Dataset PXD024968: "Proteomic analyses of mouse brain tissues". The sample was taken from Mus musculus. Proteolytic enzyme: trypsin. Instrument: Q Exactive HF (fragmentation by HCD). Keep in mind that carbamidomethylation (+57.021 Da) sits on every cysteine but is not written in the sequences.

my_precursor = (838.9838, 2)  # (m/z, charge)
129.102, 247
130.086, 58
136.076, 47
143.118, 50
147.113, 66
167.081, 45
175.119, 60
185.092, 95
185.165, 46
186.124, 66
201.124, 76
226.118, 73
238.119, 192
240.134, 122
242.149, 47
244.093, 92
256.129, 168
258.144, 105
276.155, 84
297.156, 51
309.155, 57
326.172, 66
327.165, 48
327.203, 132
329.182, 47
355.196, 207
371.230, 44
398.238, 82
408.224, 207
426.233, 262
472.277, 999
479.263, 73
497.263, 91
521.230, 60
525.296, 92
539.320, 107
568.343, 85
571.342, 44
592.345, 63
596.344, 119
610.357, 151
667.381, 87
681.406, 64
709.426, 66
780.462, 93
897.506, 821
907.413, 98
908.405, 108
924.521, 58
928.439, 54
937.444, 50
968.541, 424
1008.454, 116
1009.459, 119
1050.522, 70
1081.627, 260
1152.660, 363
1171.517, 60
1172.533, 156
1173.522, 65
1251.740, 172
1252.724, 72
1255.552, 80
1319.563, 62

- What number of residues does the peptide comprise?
  17 residues in total.

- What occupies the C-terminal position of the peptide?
  Residue: lysine (K).

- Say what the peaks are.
  147.113 → y1 +K
276.155 → y2 +E
472.277 → y4 +PV
571.342 → y5 +V
897.506 → y8 +PQT
968.541 → y9 +A
1081.627 → y10 +L
1152.660 → y11 +A
1251.740 → y12 +V
355.196 → b4
426.233 → b5 +A
525.296 → b6 +V
596.344 → b7 +A
709.426 → b8 +L
780.462 → b9 +A
129.102 → y1-H2O
130.086 → y1-NH3
258.144 → y2-H2O
408.224 → b5-H2O
143.118 → a2
327.203 → a4
398.238 → a5
568.343 → a7
167.081 → int(PS-H2O)
185.092 → int(PS)
201.124 → int(TV)
226.118 → int(PQ)
238.119 → int(PSA-H2O)
242.149 → int(AVA)
256.129 → int(PSA)
297.156 → int(APQ)
309.155 → int(PQT-H2O)
326.172 → int(PVE)
327.165 → int(PQT)
329.182 → int(QTV)
539.320 → int(PSAVAL)

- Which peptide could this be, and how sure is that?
  - GLPSAVALAPQTVPVEK | near certain

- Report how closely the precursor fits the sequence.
  Calculated m/z: 838.9827; error: +1.3 ppm.

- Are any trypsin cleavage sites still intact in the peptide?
  Missed sites: 0.

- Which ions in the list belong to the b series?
  b4, b5, b6, b7, b8 and b9.

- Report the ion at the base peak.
  That peak, m/z 472.277, is y4: the last 4 residues (PVEK), charge 1+.